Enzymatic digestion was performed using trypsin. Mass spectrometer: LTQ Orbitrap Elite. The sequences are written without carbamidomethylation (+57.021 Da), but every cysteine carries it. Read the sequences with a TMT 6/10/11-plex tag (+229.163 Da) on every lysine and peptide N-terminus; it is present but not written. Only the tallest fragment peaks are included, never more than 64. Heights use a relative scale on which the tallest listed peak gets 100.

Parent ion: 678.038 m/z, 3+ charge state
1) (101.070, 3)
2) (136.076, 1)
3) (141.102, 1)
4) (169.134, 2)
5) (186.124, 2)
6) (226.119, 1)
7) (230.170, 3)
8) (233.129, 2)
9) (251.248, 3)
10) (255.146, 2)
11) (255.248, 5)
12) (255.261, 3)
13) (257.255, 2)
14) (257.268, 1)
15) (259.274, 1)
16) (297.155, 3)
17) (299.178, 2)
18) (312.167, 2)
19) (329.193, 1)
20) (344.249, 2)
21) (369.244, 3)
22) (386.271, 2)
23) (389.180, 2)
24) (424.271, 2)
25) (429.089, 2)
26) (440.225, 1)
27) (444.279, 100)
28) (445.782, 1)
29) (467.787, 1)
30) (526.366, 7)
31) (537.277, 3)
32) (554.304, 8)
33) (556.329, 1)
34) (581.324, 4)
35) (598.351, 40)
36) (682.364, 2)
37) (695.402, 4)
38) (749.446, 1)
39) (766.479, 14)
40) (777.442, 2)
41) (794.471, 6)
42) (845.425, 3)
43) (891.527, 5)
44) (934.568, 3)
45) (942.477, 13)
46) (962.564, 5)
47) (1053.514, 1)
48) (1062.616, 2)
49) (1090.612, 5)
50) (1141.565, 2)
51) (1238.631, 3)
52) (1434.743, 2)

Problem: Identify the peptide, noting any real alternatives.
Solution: RPDPVPAQPYQPQGPR 99%

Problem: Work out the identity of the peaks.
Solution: Imm-Q 101.070; Imm-Y 136.076; intact tag 230.170; y2-NH3 255.146; int. PAQ 297.155; y3-NH3 312.167; y3 329.193; b1 386.271; int. QPY 389.180; y4-NH3 440.225; y5-NH3 537.277; y5 554.304; b3-NH3 581.324; b3 598.351; y6 682.364; b4 695.402; a5 766.479; b5-NH3 777.442; b5 794.471; y7 845.425; b6 891.527; a7 934.568; y8 942.477; b7 962.564; y9-NH3 1053.514; b8 1090.612; y10 1141.565; y11 1238.631; y13 1434.743

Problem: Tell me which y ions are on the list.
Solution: y3, y5, y6, y7, y8, y10, y11 and y13.

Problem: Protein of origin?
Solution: LIM domain containing preferred translocation partner in lipoma (A0A3Q2E7Q4), residues 277 to 292.